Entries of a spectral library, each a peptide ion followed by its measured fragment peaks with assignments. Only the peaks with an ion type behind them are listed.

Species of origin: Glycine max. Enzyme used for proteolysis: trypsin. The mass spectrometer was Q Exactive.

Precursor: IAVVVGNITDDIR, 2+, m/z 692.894
112.087 40 [imm R-NH3]
143.118 28 [internal-AV-CO]
157.133 225 [a2]
158.093 37 [y1-NH3]
171.113 132 [internal-AV]
171.149 270 [internal-VV-CO]
175.119 293 [y1]
185.129 999 [b2]
197.129 44 [internal-IT-H2O]
199.145 201 [internal-VV]
215.141 34 [internal-IT]
228.136 54 [internal-NI]
270.181 146 [internal-AVV]
271.177 31 [y2-NH3]
284.197 551 [b3]
288.203 910 [y2]
355.271 54 [a4]
383.265 61 [b4]
403.230 130 [y3]
619.304 104 [y5]
846.428 109 [y7]
903.455 473 [y8]
1002.527 346 [y9]
1101.588 196 [y10]
1200.660 41 [y11]
Certainty: confident, 99%

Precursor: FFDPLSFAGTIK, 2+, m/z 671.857
120.081 999 [imm F]
129.103 21 [y1-H2O]
130.087 13 [y1-NH3]
147.113 34 [y1]
183.150 90 [internal-PL-CO]
185.093 24 [internal-DP-CO]
211.145 21 [internal-PL]
213.088 19 [internal-DP]
235.106 14 [internal-SF]
267.149 224 [a2]
298.177 22 [internal-PLS]
326.170 16 [internal-DPL]
418.268 58 [y4]
489.304 26 [y5]
636.371 20 [y6]
723.402 103 [y7]
933.536 87 [y9]
Certainty: confident, 99%

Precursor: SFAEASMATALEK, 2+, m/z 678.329
102.055 135 [imm E]
104.053 135 [imm M]
120.081 789 [imm F]
129.103 689 [y1-H2O]
130.087 266 [y1-NH3]
147.113 514 [y1]
207.113 999 [a2]
235.108 496 [b2]
258.146 133 [y2-H2O]
276.156 70 [y2]
278.153 207 [a3]
288.118 310 [internal-EAS]
306.145 186 [b3]
389.238 73 [y3]
460.279 64 [y4]
632.362 80 [y6]
Certainty: confident, 99%

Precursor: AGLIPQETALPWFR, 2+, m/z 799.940
120.081 95 [imm F]
129.067 22 [b2]
159.092 34 [imm W]
175.119 154 [y1]
198.124 98 [internal-PQ-CO]
214.155 94 [a3]
226.118 403 [internal-PQ]
242.150 831 [b3]
256.144 73 [internal-PW-CO]
258.109 30 [internal-QE]
284.139 122 [internal-PW]
305.157 22 [y2-NH3]
322.190 65 [y2]
355.162 199 [internal-PQE]
431.211 31 [internal-PWF]
456.209 68 [internal-PQET]
527.248 39 [internal-PQETA]
565.294 81 [y9-H2O^2]
588.296 168 [y4-NH3]
605.320 487 [y4]
614.312 29 [y10-NH3^2]
622.819 36 [y10^2]
718.406 151 [y5]
789.439 98 [y6]
872.487 24 [y7-H2O]
890.488 273 [y7]
1001.521 39 [y8-H2O]
1019.533 288 [y8]
1130.563 38 [y9-NH3]
1147.590 120 [y9]
1244.645 999 [y10]
Certainty: confident, 99%